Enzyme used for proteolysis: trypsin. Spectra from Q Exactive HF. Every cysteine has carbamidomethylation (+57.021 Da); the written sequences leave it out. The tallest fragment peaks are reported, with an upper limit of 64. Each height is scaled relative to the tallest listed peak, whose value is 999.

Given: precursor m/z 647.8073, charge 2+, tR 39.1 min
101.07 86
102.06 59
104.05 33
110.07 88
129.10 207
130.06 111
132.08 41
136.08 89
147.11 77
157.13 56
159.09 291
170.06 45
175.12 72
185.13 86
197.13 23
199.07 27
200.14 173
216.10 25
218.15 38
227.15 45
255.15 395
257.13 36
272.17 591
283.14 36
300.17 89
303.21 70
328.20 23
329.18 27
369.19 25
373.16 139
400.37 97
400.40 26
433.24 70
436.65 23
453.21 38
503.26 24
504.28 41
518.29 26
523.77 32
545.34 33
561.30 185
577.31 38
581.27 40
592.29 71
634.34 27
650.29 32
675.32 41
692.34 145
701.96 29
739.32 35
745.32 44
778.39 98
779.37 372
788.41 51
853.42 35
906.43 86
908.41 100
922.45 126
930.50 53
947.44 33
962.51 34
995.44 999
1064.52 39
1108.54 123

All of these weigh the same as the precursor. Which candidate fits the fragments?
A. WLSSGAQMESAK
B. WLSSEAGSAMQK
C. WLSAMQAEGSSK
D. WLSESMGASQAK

D

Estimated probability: 99%
Peak annotations: imm. Q at 101.07; imm. E at 102.06; imm. M at 104.05; y1-18 at 129.10; y1 at 147.11; imm. W at 159.09; internal SQ at 216.10; y2 at 218.15; a2 at 272.17; b2 at 300.17; y3-18 at 328.20; y3-17 at 329.18; b3-18 at 369.19; y4 at 433.24; y5 at 504.28; y6 at 561.30; y7 at 692.34; y8 at 779.37; y9 at 908.41; y10 at 995.44; y11 at 1108.54